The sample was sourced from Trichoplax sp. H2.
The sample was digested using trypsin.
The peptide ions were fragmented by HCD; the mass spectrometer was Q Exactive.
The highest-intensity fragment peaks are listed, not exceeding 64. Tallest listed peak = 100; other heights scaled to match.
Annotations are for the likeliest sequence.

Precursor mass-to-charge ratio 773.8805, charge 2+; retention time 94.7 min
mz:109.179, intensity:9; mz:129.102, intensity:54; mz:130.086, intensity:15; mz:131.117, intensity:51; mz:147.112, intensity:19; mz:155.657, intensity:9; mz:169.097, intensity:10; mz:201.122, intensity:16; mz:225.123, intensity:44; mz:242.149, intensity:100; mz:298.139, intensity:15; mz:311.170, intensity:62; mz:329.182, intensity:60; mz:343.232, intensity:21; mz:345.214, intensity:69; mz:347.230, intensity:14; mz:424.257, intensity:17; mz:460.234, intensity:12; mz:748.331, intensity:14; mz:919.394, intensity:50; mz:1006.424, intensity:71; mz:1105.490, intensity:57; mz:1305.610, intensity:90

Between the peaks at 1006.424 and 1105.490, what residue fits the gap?
Gap 99.066: valine (V), residue mass 99.068.

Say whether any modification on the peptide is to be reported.
Yes. Reportable: carbamidomethylation on C9.

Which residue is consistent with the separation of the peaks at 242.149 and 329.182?
Delta = 87.033; match: serine (S) (residue mass 87.032).

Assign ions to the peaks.
y1 +K 147.11
y3 +PT 345.21
y4 +D 460.23
y6 +C(cam)Q 748.33
y8 +GN 919.39
y9 +S 1006.42
y10 +V 1105.49
y12 +SI 1305.61
b2 +IQ 242.15
b3 +S 329.18
y1-H2O 129.10
y1-NH3 130.09
b2-NH3 225.12
b3-H2O 311.17
b4-H2O 424.26
int SI 201.12

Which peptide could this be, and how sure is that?
1. IQSIVSGNC(cam)QDPTK | 0.99

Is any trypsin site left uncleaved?
Zero missed sites.

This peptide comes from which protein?
Protein arginine N-methyltransferase (TRIADDRAFT_59862, B3S6M9, Trichoplax adhaerens), residues 247 to 260.

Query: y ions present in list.
y1, y3, y4, y6, y8, y9, y10 and y12.

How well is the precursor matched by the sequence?
The theoretical value, m/z 773.8801, yields a relative error of +0.5 ppm.